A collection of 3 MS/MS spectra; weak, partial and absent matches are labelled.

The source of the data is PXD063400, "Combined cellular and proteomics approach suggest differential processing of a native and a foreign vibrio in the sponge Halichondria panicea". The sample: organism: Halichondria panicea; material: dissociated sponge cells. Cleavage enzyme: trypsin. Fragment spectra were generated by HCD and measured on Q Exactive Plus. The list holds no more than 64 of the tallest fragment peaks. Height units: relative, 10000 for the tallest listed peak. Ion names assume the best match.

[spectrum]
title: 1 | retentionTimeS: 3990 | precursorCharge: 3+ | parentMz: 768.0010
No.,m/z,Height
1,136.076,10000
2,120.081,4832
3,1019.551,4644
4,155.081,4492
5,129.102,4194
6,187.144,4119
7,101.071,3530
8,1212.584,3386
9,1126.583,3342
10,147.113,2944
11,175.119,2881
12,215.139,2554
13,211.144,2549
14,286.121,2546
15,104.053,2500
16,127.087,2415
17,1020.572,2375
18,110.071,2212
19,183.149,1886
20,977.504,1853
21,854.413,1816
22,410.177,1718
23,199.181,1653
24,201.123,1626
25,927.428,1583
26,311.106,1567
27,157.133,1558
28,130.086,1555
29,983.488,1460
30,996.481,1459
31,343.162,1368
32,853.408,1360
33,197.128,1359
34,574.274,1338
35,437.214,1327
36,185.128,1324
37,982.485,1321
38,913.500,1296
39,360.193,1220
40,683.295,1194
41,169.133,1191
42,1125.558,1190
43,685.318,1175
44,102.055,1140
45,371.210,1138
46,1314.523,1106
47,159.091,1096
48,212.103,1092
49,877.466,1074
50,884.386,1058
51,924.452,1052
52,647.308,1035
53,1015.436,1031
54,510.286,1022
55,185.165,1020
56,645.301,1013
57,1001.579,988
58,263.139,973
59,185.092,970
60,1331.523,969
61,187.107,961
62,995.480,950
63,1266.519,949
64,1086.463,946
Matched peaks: 175.119 [y1], 437.214 [y3], 574.274 [y4], 1314.523 [y10], 155.081 [b2], 286.121 [b3], 127.087 [a2], 343.162 [internal-QDV], 101.071 [immonium Q], 102.055 [immonium E], 104.053 [immonium M], 110.071 [immonium H], 120.081 [immonium F], 136.076 [immonium Y]
Peptide call: GPMLM(ox)QDVVYMDEMAHFDR selected as M+1
Posterior probability: 60%
Other contenders: GPMLMQDVVYM(ox)DEMAHFDR selected as M+1 (confidence 10%); another sequence or form (confidence 30%)
The doubt is over which residue is modified.

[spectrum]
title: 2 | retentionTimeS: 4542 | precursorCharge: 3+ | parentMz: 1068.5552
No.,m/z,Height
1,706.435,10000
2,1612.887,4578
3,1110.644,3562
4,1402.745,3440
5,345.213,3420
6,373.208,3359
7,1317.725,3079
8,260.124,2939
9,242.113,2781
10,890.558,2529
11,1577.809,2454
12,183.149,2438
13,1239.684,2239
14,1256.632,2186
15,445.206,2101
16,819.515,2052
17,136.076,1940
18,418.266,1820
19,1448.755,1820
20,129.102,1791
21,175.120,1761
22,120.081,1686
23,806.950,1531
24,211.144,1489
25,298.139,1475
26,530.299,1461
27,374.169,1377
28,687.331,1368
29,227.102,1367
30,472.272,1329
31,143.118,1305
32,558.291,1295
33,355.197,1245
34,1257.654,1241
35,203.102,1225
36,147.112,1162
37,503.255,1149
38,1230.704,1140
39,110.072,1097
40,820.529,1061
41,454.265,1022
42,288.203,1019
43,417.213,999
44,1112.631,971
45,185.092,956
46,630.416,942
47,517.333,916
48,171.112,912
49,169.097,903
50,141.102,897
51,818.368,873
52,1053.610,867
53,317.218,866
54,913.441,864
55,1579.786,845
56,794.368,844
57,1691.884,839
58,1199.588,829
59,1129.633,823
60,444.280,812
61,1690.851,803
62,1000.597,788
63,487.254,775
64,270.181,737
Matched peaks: 147.112 [y1], 317.218 [y3], 418.266 [y4], 517.333 [y5], 630.416 [y6], 1000.597 [y9], 129.102 [y1-H2O], 110.072 [immonium H], 120.081 [immonium F]
Peptide call: SKNFAAIHAEAPEFVEM(ox)SVEQEILVTGIK
Posterior probability: 90%
Calculated monoisotopic mass: 3202.6220 Da
Mass error: +6.8 ppm
Backbone bonds with an ion: 6 of 28
Termini: one end was not made by the enzyme
Residues the ladder does not order: S1-E20, Q21-I23, G27-I28

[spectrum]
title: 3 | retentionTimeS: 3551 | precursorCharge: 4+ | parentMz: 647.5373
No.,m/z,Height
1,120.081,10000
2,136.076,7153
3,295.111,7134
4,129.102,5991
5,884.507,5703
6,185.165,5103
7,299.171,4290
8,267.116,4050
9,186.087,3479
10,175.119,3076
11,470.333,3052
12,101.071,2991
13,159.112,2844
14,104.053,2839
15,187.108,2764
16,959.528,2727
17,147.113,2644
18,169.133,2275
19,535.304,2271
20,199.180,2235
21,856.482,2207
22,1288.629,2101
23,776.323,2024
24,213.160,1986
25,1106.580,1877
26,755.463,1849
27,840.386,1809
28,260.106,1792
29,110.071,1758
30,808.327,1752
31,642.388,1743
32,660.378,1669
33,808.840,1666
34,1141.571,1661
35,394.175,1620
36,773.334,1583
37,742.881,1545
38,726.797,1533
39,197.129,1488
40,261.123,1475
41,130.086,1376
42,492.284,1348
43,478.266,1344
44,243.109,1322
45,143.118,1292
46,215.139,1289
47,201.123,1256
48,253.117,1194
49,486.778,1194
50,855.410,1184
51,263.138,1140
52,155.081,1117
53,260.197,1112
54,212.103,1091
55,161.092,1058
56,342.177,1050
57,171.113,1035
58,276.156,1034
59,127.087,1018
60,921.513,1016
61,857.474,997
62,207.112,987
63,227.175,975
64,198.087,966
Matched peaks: 175.119 [y1], 726.797 [y11²⁺], 808.327 [y12²⁺], 155.081 [b2], 773.334 [b7], 127.087 [a2], 101.071 [immonium Q], 104.053 [immonium M], 110.071 [immonium H], 120.081 [immonium F], 136.076 [immonium Y]
Peptide call: GPMLMQDVVYM(ox)DEMAHFDRER selected as M+1
Posterior probability: 30%
Other contenders: GPMLMQDVVYMDEM(ox)AHFDRER selected as M+1 (confidence 25%); another sequence or form (confidence 45%)
The doubt is over which residue is modified.